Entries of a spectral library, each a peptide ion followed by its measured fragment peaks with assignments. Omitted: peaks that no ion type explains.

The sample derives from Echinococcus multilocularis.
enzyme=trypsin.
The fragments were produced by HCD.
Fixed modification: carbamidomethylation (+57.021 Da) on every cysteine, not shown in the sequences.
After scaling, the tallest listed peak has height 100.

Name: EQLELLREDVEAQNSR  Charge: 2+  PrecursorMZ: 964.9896
158.093 11 y1-NH3
175.119 35 y1
240.098 18 b2-H2O
243.109 11 int QN
243.135 9 int LE
258.109 31 b2
262.153 10 y2
371.192 12 b3
376.196 10 y3
482.227 12 b4-H2O
575.290 50 y5
704.332 11 y6
715.373 19 y12 2+
803.406 57 y7
900.467 29 y15 2+
955.981 100 precursor-H2O 2+
1047.484 15 y9
1126.562 62 b9
1186.553 12 y10-NH3
1225.632 9 b10
1299.634 15 y11-NH3
1354.677 27 b11
Chance of being right: 0.99

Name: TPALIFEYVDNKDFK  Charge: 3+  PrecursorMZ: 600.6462
129.103 55 y1-H2O
130.087 21 y1-NH3
136.076 100 Y immonium
141.102 19 int PA-CO
147.113 34 y1
157.134 15 int AL-CO
169.097 36 int PA
171.113 34 a2
185.129 20 int AL
199.108 33 b2
199.181 29 int LI-CO
227.176 14 int LI
233.165 15 int IF-CO
249.123 10 int FE-CO
252.135 9 b3-H2O
261.160 10 int IF
270.145 32 b3
276.170 7 y2-H2O
277.119 19 int FE
282.181 34 int PAL
294.181 61 y2
298.212 9 int ALI
326.175 6 y5 2+
355.234 7 a4
358.171 10 int DNK
383.230 21 b4
390.204 7 int IFE
395.266 14 int PALI
409.208 11 y3
473.197 14 int DNKD
496.313 10 b5
537.305 7 y4
651.345 18 y5
652.810 8 y10 2+
749.354 7 y6-NH3
766.374 38 y6
772.419 8 b7
865.443 25 y7
1028.504 25 y8
1157.548 11 y9
1304.618 14 y10
Chance of being right: 0.99